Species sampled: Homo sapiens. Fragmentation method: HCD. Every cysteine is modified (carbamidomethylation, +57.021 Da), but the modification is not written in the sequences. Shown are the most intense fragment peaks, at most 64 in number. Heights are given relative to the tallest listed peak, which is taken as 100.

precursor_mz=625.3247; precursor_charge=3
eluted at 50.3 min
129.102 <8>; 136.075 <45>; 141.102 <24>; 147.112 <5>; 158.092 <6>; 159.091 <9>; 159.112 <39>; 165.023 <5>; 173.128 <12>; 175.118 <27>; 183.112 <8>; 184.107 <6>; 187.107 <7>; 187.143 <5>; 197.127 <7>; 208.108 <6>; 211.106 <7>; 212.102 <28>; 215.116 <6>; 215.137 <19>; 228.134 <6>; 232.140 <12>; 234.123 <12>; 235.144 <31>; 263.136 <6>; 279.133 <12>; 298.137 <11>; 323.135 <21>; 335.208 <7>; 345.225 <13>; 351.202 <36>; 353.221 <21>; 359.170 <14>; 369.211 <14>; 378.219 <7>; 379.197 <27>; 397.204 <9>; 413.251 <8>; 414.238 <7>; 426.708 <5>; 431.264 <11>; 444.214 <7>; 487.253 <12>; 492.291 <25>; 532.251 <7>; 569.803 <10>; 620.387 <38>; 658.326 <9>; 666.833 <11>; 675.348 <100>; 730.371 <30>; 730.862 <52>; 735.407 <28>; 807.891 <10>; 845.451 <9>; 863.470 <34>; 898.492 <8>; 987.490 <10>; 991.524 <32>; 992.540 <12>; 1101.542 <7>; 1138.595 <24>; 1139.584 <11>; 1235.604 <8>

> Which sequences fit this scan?
#1 (-17.03)-QVSVQPNFQQDKFLGR 0.99

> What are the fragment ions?
175.118 -> y(1) +R, 232.140 -> y(2) +G, 345.225 -> y(3) +L, 492.291 -> y(4) +F, 620.387 -> y(5) +K, 735.407 -> y(6) +D, 863.470 -> y(7) +Q, 991.524 -> y(8) +Q, 1138.595 -> y(9) +F, 569.803 -> y(9)^2, 675.348 -> y(11)^2 +PN, 211.106 -> b(2) +(-17.03)-QV, 298.137 -> b(3) +S, 397.204 -> b(4) +V, 158.092 -> y(1)-NH3, 215.116 -> y(2)-NH3, 845.451 -> y(7)-H2O, 1235.604 -> y(10)-NH3, 666.833 -> y(11)-NH3^2, 730.371 -> y(12)-H2O^2, 730.862 -> y(12)-NH3^2, 379.197 -> b(4)-H2O, 183.112 -> a(2), 369.211 -> a(4), 159.112 -> int(VS-CO), 184.107 -> int(PN-CO), 187.107 -> int(VS), 212.102 -> int(PN), 228.134 -> int(VQ), 359.170 -> int(PNF)